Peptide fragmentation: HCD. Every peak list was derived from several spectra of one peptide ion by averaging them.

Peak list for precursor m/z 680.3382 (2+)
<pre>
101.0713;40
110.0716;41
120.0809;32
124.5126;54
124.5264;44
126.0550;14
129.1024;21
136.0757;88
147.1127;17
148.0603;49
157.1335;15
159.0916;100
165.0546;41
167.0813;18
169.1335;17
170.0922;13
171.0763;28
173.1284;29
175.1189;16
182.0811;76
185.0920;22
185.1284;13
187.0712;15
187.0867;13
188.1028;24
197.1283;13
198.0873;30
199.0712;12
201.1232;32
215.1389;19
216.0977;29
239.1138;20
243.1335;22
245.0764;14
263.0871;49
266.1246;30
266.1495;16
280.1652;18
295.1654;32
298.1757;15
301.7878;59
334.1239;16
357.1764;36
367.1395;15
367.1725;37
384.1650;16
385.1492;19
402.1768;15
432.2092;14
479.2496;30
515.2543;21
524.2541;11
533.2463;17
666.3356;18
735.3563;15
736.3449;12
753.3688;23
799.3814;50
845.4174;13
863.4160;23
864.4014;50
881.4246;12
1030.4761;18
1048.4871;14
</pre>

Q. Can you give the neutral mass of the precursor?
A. First m/z − 1.00728, then × 2: 1358.662 Da.

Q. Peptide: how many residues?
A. Residues: 11.

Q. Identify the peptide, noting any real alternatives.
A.
1. QSWLTHQPSLY, 99%

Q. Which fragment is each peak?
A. 101.07: a1 | 110.07: imm. H | 136.08: imm. Y | 159.09: imm. W | 167.08: int(PS-H2O) | 173.13: int(SL-CO) | 182.08: y1 | 185.09: int(PS) | 188.10: a2 | 197.13: int(LT-H2O) | 198.09: b2-H2O | 199.07: b2-NH3 | 201.12: int(SL) | 215.14: int(LT) | 216.10: b2 | 239.11: int(TH) | 266.12: int(HQ) | 280.17: int(PSL-H2O) | 295.17: y2 | 298.18: int(PSL) | 367.17: int(THQ) | 384.17: b3-H2O | 385.15: b3-NH3 | 402.18: b3 | 432.21: b7-H2O^2+ | 479.25: y4 | 524.25: b9-H2O^2+ | 735.36: b6-H2O | 736.34: b6-NH3 | 753.37: b6 | 845.42: y7 | 863.42: b7-H2O | 864.40: b7-NH3 | 881.42: b7 | 1048.49: b9-NH3

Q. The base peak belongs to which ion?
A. Peak at m/z 159.0916, assigned imm. W: the immonium ion of tryptophan.

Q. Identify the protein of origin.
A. Putative acid--amine ligase YgiC (ygiC, P0ADT5), residues 88 to 98.